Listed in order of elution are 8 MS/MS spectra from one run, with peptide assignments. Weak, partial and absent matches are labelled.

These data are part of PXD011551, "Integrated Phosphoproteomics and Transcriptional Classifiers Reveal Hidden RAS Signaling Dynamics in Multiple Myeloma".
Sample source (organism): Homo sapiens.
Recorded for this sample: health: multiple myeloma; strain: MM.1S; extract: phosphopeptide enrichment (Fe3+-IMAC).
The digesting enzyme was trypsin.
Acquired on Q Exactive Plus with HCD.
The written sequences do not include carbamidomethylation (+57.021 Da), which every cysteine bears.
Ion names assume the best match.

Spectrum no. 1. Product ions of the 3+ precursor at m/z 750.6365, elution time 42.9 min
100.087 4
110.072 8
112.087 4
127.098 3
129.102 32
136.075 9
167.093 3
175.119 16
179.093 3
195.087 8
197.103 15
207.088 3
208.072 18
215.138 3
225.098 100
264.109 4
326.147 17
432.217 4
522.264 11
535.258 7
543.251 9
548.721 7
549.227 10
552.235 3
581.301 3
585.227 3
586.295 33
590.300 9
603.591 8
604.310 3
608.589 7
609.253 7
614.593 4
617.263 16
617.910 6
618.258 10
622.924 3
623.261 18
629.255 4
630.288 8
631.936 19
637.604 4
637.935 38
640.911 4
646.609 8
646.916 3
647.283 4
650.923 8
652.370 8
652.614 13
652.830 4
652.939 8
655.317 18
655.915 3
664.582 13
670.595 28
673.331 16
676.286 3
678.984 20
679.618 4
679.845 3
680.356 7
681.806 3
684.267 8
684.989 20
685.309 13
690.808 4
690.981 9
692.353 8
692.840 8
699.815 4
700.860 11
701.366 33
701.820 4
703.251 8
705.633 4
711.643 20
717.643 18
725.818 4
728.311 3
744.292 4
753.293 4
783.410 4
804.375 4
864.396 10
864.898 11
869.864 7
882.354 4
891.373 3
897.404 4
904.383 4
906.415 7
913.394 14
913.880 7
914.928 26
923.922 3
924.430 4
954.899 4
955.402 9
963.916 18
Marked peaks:
- y_1, 175.12
- y_6, 684.27
- b_2, 225.10
- b_3, 326.15
- b_12++, 699.82
- y_4-H3PO4, 432.22
- y_6-H3PO4, 586.30
- y_7-H3PO4, 753.29
- y_11-H3PO4++, 630.29
- y_15-H3PO4++, 869.86
- y_16-H3PO4++, 913.39
- y_17-H3PO4++, 963.92
- b_2-H2O, 207.09
- b_12-H2O++, 690.81
- a_2, 197.10
- precursor-H3PO4+++, 717.64
- precursor-H2O+++, 744.29
- H immonium, 110.07
- R-NH3 immonium, 112.09
- Y immonium, 136.08
Possible identities:
1) SHTSSNYDSYKKS(+79.97)PGS(+79.97)TSR at M+1: outside chance
2) SHTSSNYDSYKKS(+79.97)PGSTS(+79.97)R at M+1: outside chance
3) SHTSSNYDSY(+79.97)KKSPGS(+79.97)TSR at M+1: outside chance
4) SHTSSNYDS(+79.97)YKKSPGS(+79.97)TSR at M+1: outside chance
Measured neutral mass: 2248.888 Da (M+1 peak)

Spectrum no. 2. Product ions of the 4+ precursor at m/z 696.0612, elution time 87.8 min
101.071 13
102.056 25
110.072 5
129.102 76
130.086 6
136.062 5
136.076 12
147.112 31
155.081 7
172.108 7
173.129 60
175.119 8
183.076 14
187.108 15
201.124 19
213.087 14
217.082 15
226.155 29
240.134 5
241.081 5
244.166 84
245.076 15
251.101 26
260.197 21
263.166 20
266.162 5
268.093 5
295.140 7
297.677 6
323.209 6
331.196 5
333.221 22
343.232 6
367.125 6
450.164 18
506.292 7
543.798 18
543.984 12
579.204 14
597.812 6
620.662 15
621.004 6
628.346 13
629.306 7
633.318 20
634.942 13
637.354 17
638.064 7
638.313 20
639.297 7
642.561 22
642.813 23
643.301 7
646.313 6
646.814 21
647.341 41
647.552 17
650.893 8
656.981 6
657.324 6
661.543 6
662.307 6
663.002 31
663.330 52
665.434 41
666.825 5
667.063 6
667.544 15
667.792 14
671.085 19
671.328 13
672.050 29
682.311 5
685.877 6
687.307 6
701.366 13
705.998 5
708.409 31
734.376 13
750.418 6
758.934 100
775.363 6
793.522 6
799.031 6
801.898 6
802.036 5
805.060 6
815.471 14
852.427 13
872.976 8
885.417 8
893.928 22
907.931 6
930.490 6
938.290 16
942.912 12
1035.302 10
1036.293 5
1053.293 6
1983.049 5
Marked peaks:
- y_1, 147.11
- y_2, 244.17
- y_3, 343.23
- y_6, 665.43
- y_6++, 333.22
- y_7, 793.52
- y_11++, 650.89
- y_12++, 708.41
- y_13++, 758.93
- y_13+++, 506.29
- y_14++, 815.47
- y_14+++, 543.98
- y_15++, 872.98
- y_16++, 930.49
- y_16+++, 620.66
- y_1-H2O, 129.10
- y_1-NH3, 130.09
- y_2-H2O, 226.16
- y_13-NH3++, 750.42
- b_2-NH3, 183.08
- b_8-H3PO4, 938.29
- b_9-H3PO4, 1053.29
- a_1, 101.07
- a_2, 172.11
- precursor-H3PO4++++, 671.33
- int(KPP), 323.21
- E immonium, 102.06
- H immonium, 110.07
Possible identities:
1) QAS(+79.97)DT(+79.97)EEDDITDNQKHKPPKVPK at M+1: secure
Share of listed intensity explained: 39% | Measured neutral mass: 2780.216 Da (M+1 peak)

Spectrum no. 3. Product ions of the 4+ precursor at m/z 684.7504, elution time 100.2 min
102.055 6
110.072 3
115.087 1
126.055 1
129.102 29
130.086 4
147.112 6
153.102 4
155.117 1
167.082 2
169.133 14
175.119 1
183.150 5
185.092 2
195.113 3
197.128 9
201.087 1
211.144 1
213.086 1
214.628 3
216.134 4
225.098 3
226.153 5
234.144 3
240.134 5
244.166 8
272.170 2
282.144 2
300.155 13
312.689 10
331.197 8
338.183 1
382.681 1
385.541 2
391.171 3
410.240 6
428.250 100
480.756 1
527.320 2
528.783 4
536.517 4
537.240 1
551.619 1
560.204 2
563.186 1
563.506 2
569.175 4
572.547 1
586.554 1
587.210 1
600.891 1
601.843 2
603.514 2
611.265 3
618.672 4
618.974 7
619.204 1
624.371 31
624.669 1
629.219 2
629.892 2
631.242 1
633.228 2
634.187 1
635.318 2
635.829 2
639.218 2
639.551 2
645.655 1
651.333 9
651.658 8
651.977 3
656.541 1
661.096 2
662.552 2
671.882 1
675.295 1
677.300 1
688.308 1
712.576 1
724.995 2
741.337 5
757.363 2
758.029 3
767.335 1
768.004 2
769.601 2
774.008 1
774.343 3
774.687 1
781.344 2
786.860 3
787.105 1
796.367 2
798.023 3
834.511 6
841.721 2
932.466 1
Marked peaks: no assignments
Possible identities: unassigned
Measured neutral mass: 2734.972 Da

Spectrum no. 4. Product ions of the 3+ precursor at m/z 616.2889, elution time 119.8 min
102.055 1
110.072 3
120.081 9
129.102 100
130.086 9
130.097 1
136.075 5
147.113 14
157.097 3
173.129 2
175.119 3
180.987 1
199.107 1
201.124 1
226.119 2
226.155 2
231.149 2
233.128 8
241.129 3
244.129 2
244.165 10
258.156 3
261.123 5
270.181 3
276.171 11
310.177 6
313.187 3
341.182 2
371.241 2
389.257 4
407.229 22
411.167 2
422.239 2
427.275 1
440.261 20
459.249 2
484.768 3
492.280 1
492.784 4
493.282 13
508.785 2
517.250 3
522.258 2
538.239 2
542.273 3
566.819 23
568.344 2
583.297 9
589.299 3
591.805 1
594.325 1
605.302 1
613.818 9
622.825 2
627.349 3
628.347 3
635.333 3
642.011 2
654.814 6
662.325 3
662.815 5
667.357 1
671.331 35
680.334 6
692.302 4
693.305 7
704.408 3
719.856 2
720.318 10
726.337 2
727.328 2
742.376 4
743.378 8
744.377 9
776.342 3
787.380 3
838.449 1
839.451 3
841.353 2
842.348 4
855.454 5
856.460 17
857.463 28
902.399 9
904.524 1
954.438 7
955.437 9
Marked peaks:
- y_1, 147.11
- y_2, 310.18
- y_3, 407.23
- y_4, 522.26
- y_11++, 654.81
- b_2, 258.16
- b_3, 371.24
- b_4, 538.24
- b_12++, 720.32
- y_1-H2O, 129.10
- y_1-NH3, 130.09
- b_2-NH3, 241.13
- b_4-H3PO4, 440.26
- b_11-H3PO4++, 613.82
- b_12-H3PO4++, 671.33
- b_13-H3PO4++, 719.86
- precursor-H3PO4+++, 583.30
- Y immonium, 136.08
Possible identities:
1) TRLS(+79.97)PPRASYDDPYK at M+1: probable
Share of listed intensity explained: 46% | Measured neutral mass: 1845.845 Da (M+1 peak)

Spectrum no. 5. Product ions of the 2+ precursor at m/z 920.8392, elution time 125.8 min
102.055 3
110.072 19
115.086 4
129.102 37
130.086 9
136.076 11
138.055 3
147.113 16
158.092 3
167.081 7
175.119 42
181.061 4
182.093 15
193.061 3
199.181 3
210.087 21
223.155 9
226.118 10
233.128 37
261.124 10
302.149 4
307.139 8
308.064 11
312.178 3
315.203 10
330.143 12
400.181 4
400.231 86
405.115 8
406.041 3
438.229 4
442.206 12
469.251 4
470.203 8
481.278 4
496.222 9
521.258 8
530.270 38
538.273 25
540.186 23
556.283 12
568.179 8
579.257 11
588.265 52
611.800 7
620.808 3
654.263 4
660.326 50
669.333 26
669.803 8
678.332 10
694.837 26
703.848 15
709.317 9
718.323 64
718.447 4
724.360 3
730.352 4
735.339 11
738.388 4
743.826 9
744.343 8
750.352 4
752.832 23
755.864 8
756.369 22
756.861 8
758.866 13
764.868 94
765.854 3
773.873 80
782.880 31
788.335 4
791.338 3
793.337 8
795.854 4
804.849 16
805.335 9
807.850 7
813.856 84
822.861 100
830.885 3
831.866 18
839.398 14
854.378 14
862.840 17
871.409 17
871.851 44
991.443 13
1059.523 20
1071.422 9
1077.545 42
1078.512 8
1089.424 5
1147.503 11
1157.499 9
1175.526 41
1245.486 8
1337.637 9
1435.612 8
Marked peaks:
- y_1, 175.12
- y_3, 400.23
- y_5, 654.26
- y_7, 854.38
- y_8, 991.44
- y_8++, 496.22
- y_10, 1175.53
- y_10++, 588.27
- y_12++, 718.32
- b_3, 406.04
- y_1-NH3, 158.09
- y_4-H3PO4, 469.25
- y_5-H3PO4, 556.28
- y_10-H3PO4, 1077.55
- y_10-H2O++, 579.26
- y_11-H3PO4++, 620.81
- y_12-H3PO4++, 669.33
- y_12-H2O++, 709.32
- y_13-H3PO4++, 752.83
- b_3-H3PO4, 308.06
- b_4-H3PO4, 405.12
- b_5-H3PO4, 568.18
- precursor-H3PO4++, 871.85
- H immonium, 110.07
- Y immonium, 136.08
Possible identities:
1) S(+79.97)AS(+79.97)PYPSHSLSS(+79.97)PQR: probable
Share of listed intensity explained: 33% | Measured neutral mass: 1839.664 Da

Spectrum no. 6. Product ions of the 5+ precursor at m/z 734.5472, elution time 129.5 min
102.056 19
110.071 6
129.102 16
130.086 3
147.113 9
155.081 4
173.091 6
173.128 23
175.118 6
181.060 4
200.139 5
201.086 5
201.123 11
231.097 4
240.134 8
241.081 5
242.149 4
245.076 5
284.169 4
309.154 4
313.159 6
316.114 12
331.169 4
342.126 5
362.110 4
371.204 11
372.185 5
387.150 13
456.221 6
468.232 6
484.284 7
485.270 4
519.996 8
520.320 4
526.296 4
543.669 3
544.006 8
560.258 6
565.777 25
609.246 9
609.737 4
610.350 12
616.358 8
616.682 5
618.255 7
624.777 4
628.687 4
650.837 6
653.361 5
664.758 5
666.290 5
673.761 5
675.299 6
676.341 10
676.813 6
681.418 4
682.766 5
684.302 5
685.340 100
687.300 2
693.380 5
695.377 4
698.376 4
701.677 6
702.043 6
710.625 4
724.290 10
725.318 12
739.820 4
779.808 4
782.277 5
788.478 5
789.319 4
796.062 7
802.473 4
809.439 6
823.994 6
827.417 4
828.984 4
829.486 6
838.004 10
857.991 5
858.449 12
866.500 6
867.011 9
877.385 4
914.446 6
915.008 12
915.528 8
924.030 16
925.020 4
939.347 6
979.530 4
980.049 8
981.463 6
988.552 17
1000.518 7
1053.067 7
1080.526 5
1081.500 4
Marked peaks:
- y_1, 175.12
- y_12++, 782.28
- b_2, 201.09
- b_14++, 802.47
- b_15++, 838.00
- b_16++, 866.50
- b_17++, 924.03
- b_17+++, 616.36
- b_18++, 988.55
- b_19++, 1053.07
- b_28+++, 1080.53
- y_3-H3PO4, 331.17
- y_4-H3PO4, 468.23
- y_6-H3PO4, 693.38
- y_10-H3PO4++, 618.26
- y_11-H3PO4++, 682.77
- b_15-H2O++, 828.98
- b_15-NH3++, 829.49
- b_16-NH3++, 857.99
- b_17-H2O++, 915.01
- b_17-NH3++, 915.53
- b_18-H2O++, 979.53
- b_18-NH3++, 980.05
- a_1, 102.06
- a_2, 173.09
- int(LAG), 242.15
- H immonium, 110.07
Possible identities:
1) EALQLRPTRKPLSLAGDEETECQSS(+79.97)PKHSS(+79.97)R at M+1: outside chance
2) EALQLRPTRKPLSLAGDEETECQSS(+79.97)PKHS(+79.97)SR at M+1: outside chance
3) EALQLRPTRKPLSLAGDEETECQS(+79.97)SPKHSS(+79.97)R at M+1: outside chance
4) EALQLRPTRKPLSLAGDEETECQS(+79.97)SPKHS(+79.97)SR at M+1: outside chance
Measured neutral mass: 3667.700 Da (M+1 peak)

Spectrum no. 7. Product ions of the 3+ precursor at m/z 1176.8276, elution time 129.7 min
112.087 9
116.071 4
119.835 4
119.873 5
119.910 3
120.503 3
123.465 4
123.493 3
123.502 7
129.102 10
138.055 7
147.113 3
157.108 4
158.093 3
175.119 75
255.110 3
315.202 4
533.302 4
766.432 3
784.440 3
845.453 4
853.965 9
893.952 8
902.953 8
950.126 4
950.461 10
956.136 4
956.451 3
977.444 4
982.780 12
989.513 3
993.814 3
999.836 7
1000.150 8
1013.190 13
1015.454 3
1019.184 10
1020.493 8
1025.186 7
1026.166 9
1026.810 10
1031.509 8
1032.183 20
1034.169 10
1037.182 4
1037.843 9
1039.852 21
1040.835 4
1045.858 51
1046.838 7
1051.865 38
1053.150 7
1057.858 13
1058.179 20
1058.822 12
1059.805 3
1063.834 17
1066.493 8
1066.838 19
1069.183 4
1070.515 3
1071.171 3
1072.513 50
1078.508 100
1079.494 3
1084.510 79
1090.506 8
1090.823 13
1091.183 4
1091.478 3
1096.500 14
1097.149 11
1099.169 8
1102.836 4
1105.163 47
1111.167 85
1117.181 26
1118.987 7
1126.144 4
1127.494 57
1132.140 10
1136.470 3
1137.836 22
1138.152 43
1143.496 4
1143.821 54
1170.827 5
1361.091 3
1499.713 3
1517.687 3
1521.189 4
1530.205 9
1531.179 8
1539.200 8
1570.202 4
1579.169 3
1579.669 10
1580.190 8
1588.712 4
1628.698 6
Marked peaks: no assignments
Possible identities: no peptide assigned
Measured neutral mass: 3527.461 Da

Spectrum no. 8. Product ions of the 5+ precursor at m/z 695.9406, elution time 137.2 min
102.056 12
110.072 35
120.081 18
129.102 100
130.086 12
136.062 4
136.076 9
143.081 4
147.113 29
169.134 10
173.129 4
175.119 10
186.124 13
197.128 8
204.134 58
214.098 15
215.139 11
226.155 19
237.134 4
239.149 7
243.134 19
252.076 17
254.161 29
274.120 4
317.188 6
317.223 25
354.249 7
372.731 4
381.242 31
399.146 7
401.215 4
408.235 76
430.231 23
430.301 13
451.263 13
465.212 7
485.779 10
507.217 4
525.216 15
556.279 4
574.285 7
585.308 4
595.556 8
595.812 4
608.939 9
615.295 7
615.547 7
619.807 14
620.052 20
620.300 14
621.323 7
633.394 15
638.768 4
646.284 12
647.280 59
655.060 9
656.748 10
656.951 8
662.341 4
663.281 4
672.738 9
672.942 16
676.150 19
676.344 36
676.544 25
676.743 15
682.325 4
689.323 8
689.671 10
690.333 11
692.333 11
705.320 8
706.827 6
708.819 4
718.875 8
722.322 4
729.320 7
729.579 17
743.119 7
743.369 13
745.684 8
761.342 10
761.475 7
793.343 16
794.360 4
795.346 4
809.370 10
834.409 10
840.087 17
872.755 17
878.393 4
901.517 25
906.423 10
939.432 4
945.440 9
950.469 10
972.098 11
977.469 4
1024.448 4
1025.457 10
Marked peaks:
- y_1, 147.11
- y_2, 204.13
- y_4, 430.30
- y_8, 901.52
- y_8++, 451.26
- y_24+++, 872.76
- b_2, 254.16
- b_7++, 430.23
- b_11++, 621.32
- y_1-H2O, 129.10
- y_1-NH3, 130.09
- y_2-H2O, 186.12
- y_15-H2O++, 809.37
- y_18-H3PO4++, 950.47
- b_2-NH3, 237.13
- b_4-H3PO4, 408.24
- b_7-H3PO4, 761.48
- b_7-H3PO4++, 381.24
- b_12-NH3++, 662.34
- precursor-H3PO4^5, 676.15
- precursor-NH3^5, 692.33
- int(PKK), 354.25
- int(PCTII), 585.31
- E immonium, 102.06
- H immonium, 110.07
- F immonium, 120.08
Possible identities:
1) RPAT(+79.97)PKKPVGEVHSQFSTGHANS(+79.97)PCTIIIGK at M+1: outside chance
2) RPAT(+79.97)PKKPVGEVHS(+79.97)QFSTGHANSPCTIIIGK at M+1: outside chance
3) RPAT(+79.97)PKKPVGEVHSQFS(+79.97)TGHANSPCTIIIGK at M+1: outside chance
4) RPAT(+79.97)PKKPVGEVHSQFST(+79.97)GHANSPCTIIIGK at M+1: outside chance
Measured neutral mass: 3474.667 Da (M+1 peak)